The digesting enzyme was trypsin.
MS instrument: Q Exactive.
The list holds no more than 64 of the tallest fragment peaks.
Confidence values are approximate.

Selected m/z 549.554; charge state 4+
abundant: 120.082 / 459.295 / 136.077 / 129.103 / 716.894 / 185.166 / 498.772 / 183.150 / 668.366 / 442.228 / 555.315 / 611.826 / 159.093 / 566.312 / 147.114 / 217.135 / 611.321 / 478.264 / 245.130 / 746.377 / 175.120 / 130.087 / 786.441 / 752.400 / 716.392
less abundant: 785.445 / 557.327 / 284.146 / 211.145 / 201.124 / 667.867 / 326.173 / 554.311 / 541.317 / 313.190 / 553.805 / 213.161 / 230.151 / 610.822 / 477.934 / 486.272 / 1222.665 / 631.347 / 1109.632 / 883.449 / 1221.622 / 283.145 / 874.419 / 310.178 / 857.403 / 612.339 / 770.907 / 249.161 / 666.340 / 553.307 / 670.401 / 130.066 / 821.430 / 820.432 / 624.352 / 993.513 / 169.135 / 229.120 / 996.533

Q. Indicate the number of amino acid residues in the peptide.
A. 19 residues long.

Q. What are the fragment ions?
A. imm. F = 120.082 | y4 = 459.295 | imm. Y = 136.077 | y1-H2O = 129.103 | int. IV-CO = 185.166 | b8++ = 498.772 | b7++ = 442.228 | b9++ = 555.315 | y1 = 147.114 | a2 = 217.135 | b2 = 245.130 | y1-NH3 = 130.087 | int. PSK = 313.190 | int. IV = 213.161 | y4++ = 230.151 | b4 = 486.272 | y6 = 631.347 | b9 = 1109.632 | b7 = 883.449 | y8 = 874.419 | y8-NH3 = 857.403 | int. PYHLI = 624.352 | b8 = 996.533

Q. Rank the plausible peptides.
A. PFLQPYHLIIVQDGDPSKK
Conf.: 99%

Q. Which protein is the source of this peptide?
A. UDP-arabinopyranose mutase 2 (RGP2, Q9LFW1), residues 40 to 58.

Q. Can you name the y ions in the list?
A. y1, y4, y6 and y8.